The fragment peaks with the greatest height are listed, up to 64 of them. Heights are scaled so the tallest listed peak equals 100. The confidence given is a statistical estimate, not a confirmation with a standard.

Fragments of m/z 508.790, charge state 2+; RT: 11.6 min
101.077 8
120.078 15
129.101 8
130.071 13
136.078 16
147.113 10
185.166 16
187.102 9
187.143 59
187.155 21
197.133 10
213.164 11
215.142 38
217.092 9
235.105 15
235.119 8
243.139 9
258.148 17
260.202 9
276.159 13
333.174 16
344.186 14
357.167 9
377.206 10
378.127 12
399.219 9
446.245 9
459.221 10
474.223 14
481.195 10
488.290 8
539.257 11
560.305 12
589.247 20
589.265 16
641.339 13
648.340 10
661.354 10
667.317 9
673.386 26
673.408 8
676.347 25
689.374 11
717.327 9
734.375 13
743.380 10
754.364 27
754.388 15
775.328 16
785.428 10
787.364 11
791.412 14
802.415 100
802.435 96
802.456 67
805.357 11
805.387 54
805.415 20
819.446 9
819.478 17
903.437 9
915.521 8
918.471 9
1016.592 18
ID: TIELNIGEK, 50%; TLELNIGEK, 50%
Peaks accounted for for the leading candidate: y1+ 147.113 | a2+ 187.143 | b2-H2O+ 197.133 | b2+ 215.142 | y2-H2O+ 258.148 | y2+ 276.159 | y3+ 333.174 | b3+ 344.186 | y5+ 560.305 | y6+ 673.386 | y7+ 802.435 | y8+ 915.521

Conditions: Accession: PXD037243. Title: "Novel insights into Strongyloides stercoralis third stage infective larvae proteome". Biological source: Strongyloides stercoralis. The sample: material: infective third-stage larvae (iL3); time: 3 days agar plate culture; extract: RapiGest SF in TEAB lysate, tryptic digest. Digestion: trypsin. These spectra were measured on TripleTOF 5600.